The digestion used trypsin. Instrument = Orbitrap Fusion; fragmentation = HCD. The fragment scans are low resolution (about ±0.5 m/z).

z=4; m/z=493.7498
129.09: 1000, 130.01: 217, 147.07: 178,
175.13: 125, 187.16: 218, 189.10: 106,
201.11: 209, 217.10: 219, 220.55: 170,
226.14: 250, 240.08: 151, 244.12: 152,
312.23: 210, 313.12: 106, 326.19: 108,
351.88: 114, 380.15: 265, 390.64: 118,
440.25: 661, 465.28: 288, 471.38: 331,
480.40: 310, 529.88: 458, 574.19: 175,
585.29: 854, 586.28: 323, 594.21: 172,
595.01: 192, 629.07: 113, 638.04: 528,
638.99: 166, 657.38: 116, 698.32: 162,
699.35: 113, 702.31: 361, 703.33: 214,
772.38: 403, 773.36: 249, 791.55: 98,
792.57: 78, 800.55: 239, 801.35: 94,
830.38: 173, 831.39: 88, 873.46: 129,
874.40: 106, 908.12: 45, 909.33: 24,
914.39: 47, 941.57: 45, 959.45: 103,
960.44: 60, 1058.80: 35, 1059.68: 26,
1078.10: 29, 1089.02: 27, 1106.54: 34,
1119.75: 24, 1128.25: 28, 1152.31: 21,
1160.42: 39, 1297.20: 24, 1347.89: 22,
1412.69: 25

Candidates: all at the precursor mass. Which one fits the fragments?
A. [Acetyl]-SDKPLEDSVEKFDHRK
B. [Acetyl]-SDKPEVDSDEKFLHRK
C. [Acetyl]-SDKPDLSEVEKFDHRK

The answer is C. The b and y ions that match come to 14 for A, 8 for B and 18 for C.

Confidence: very strong, 99%
Ion assignments: y1 at 147.07, y3 at 440.25, y3++ at 220.55, y5 at 702.31, y5++ at 351.88, y6 at 830.38, y7 at 959.45, y7++ at 480.40, y8++ at 529.88, y9++ at 594.21, y10++ at 638.04, y13++ at 800.55, b3++ at 187.16, b5 at 585.29, b6 at 698.32, b8 at 914.39, y1-H2O at 129.09, y7-H2O at 941.57, y13-H2O++ at 791.55, a2 at 217.10, b5 isotope at 586.28, y5 isotope at 703.33, y6 isotope at 831.39, y7 isotope at 960.44